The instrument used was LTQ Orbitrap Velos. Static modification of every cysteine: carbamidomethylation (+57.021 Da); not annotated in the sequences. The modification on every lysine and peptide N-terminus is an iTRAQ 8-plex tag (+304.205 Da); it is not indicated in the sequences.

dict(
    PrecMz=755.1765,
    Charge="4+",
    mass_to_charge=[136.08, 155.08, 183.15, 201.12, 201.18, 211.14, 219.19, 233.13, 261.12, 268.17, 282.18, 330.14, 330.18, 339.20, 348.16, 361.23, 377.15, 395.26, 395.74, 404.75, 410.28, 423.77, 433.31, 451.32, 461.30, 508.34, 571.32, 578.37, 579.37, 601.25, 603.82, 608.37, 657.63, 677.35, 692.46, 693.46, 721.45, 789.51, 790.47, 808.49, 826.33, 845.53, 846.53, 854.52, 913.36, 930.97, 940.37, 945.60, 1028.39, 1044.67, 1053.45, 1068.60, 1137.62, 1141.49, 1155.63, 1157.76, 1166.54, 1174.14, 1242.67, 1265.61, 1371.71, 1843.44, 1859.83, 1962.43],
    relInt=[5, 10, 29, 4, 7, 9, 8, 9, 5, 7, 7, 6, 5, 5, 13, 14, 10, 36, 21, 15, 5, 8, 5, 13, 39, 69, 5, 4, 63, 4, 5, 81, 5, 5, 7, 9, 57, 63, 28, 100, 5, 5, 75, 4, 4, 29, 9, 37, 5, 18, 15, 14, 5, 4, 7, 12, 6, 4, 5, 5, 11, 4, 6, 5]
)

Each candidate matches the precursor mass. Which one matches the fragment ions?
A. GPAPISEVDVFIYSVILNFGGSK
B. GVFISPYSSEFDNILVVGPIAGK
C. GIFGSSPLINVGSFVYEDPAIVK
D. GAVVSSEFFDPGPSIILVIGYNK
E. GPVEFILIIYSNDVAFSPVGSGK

Best fit: B
Per candidate, the matched b and y ions number 1 for A, 19 for B, 1 for C, 2 for D and 2 for E.

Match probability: 99%
Fragment annotation:
  136.08 imm. Y
  155.08 int GP
  183.15 int PI-CO
  201.12 int IS
  211.14 int PI
  233.13 int PY-CO
  261.12 int PY
  268.17 int GPI
  282.18 int PIA
  330.14 int SPY-H2O
  339.20 int GPIA
  348.16 int SPY
  377.15 int FDN
  395.26 y5++
  423.77 y6++
  433.31 a2
  451.32 y1
  461.30 b2
  508.34 y2
  579.37 y3
  608.37 b3
  692.46 y4
  693.46 a4
  721.45 b4
  789.51 y5
  790.47 b5-H2O
  808.49 b5
  846.53 y6
  945.60 y7
  1044.67 y8
  1068.60 b7
  1137.62 b8-H2O
  1155.63 b8
  1157.76 y9
  1242.67 b9
  1371.71 b10